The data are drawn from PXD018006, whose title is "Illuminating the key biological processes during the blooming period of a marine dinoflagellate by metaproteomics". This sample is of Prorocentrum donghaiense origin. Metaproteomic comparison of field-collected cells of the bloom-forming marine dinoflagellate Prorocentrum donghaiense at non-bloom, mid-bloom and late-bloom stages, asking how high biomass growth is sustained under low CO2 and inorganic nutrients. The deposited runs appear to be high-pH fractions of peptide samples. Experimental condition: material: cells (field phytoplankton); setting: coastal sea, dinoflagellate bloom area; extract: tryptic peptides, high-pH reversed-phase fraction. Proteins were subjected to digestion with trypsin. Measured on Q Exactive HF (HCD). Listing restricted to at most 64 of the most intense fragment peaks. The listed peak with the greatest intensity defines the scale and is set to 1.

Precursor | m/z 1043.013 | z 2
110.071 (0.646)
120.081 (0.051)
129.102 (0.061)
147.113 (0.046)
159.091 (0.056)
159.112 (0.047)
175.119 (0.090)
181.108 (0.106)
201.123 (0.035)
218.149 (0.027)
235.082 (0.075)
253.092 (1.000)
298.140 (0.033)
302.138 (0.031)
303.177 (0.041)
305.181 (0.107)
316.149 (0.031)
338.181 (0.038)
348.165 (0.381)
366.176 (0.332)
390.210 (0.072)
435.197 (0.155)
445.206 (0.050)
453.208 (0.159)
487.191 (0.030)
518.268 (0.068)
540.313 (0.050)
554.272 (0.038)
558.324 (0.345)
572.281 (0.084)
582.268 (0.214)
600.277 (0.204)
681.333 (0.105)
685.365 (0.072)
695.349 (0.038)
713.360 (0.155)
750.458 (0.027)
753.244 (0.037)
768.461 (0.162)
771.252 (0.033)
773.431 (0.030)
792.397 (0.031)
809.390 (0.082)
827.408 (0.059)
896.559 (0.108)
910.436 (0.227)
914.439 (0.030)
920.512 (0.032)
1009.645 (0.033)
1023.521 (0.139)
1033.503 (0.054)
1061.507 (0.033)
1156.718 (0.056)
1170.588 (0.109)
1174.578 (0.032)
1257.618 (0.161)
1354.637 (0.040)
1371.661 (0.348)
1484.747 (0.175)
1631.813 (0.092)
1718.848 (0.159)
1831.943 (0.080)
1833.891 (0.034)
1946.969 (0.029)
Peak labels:
y1 +R 175.119
y3 +GA 303.177
y4 +S 390.210
y5 +Q 518.268
y6 +Y 681.333
y7 +Q 809.390
y8 +T 910.436
y9 +I 1023.521
y10 +F 1170.588
y11 +S 1257.618
y12 +N 1371.661
y13 +L 1484.747
y14 +F 1631.813
y15 +S 1718.848
y16 +I 1831.943
y17 +D 1946.969
b2 +HD 253.092
b3 +I 366.176
b4 +S 453.208
b5 +F 600.277
b6 +L 713.360
b7 +N 827.408
b8 +S 914.439
b9 +F 1061.507
b10 +I 1174.578
y12-17 1354.637
b2-18 235.082
b3-18 348.165
b4-18 435.197
b5-18 582.268
b6-18 695.349
a3 338.181
a5 572.281
a6 685.365
prec-18^2 1033.503
int(IS) 201.123
int(DIS-18) 298.140
int(DIS) 316.149
imm. H 110.071
imm. F 120.081
Possible identities: {"HDISFLNSFITQYQSGAR picked at isotope +1": "90%"}
Modified residues: none | Elemental formula: C93H138N26O29 | Theoretical neutral mass: 2083.0123 Da | Matched intensity: 79% | Bond coverage: 16 of 17